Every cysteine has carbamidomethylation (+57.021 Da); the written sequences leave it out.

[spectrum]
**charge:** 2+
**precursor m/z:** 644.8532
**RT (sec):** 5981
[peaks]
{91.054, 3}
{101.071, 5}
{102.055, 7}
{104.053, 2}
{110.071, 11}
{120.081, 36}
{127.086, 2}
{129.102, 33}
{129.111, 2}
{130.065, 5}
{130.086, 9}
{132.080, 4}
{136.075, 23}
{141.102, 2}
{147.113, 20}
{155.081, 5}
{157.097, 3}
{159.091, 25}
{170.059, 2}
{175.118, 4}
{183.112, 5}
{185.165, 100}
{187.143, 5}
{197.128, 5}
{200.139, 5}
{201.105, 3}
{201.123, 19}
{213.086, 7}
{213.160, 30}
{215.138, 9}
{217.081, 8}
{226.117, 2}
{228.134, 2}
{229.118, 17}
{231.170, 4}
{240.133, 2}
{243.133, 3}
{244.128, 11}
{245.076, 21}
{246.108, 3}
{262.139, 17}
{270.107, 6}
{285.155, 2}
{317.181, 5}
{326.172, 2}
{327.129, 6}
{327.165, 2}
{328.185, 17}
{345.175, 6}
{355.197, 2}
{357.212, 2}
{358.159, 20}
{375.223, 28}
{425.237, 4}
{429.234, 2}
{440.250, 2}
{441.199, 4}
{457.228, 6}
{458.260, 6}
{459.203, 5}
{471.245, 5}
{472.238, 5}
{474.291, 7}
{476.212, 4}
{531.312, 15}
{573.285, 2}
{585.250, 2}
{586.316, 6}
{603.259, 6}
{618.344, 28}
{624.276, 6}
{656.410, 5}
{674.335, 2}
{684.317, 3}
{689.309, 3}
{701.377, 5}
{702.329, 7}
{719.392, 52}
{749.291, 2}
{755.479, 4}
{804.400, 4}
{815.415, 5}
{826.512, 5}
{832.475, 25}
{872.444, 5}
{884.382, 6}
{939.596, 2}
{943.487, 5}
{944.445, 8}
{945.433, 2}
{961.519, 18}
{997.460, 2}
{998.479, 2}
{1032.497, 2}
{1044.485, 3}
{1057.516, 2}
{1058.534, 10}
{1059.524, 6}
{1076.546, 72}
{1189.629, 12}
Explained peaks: y1 (147.113) | y2 (262.139) | y3 (375.223) | y4 (474.291) | y5 (531.312) | y6 (618.344) | y7 (719.392) | y8 (832.475) | y9 (961.519) | y10 (1076.546) | y11 (1189.629) | b2 (213.160) | b3 (328.185) | b4 (457.228) | b8 (815.415) | y1-H2O (129.102) | y1-NH3 (130.086) | y2-H2O (244.128) | y3-H2O (357.212) | y7-H2O (701.377) | y10-H2O (1058.534) | y10-NH3 (1059.524) | y11-H2O(2+) (586.316) | a2 (185.165) | a4 (429.234) | internal GV (157.097) | internal LT-CO (187.143) | internal LT-H2O (197.128) | internal LD-CO (201.123) | internal LT (215.138) | internal DE-CO (217.081) | internal LD (229.118) | internal EL (243.133) | internal DE (245.076) | internal TSG (246.108) | internal TSGV (345.175) | internal LDE (358.159) | internal LDEL (471.245) | imm(E) (102.055)
What it could be:
1. VLDELTSGVLDK: very strong, 99%
Chemical formula: C56H97N13O21
Monoisotopic mass: 1287.6922 Da
Error: -0.3 ppm
Bond coverage: 11 of 11
Taxon: Mytilus edulis
Measured neutral mass: 1287.692 Da
Stretches of unproven order: none

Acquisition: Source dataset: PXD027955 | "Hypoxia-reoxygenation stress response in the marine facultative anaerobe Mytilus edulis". Species of origin: Mytilus edulis. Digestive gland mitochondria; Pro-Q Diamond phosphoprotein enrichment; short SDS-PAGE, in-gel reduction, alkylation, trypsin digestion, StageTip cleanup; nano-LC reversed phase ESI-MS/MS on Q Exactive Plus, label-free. Sample conditions: material: digestive gland mitochondria; extract: phosphoprotein enrichment; treatment: hypoxia-reoxygenation (10 min anoxia, 15 min reoxygenation). Cleaved with trypsin.